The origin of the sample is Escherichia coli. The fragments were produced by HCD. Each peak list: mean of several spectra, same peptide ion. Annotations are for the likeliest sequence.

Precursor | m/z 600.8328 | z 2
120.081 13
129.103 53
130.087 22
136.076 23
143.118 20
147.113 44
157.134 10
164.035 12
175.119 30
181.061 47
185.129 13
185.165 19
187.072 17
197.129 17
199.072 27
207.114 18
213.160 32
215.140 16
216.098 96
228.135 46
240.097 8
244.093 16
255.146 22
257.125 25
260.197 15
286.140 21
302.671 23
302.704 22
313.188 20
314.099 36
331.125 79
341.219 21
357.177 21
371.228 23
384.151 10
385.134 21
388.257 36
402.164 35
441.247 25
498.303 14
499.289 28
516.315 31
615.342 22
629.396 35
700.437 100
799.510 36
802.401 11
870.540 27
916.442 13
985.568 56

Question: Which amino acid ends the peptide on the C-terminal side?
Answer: That is lysine (K).

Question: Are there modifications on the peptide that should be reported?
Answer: None.

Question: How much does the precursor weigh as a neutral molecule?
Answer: The value is 1199.651 Da, the product of (m/z − 1.00728) and 2.

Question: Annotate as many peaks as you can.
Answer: y1 (147.113), y2 (260.197), y3 (388.257), y4 (516.315), y5 (629.396), y6 (700.437), y7 (799.510), y8 (870.540), y9 (985.568), b2 (216.098), b3 (331.125), b4 (402.164), y1-H2O (129.103), y1-NH3 (130.087), y3-NH3 (371.228), y4-H2O (498.303), y4-NH3 (499.289), b2-NH3 (199.072), b3-NH3 (314.099), b4-H2O (384.151), b4-NH3 (385.134), int AL-CO (157.134), int AL (185.129), int DA (187.072), int QD (244.093), int QQ (257.125), int DAV (286.140), int ALQ (313.188), int DAVA (357.177), int ALQQ (441.247)

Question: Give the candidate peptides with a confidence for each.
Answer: {"SQDAVALQQIK": "firm, 99%"}

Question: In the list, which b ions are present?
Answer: b2, b3 and b4.

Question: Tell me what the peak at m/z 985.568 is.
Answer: The m/z 985.568 peak is y9, meaning the last 9 residues (DAVALQQIK), charge 1+.

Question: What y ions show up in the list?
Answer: y1, y2, y3, y4, y5, y6, y7, y8 and y9.

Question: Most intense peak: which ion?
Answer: The ion y6 accounts for m/z 700.437: the last 6 residues (ALQQIK), charge 1+.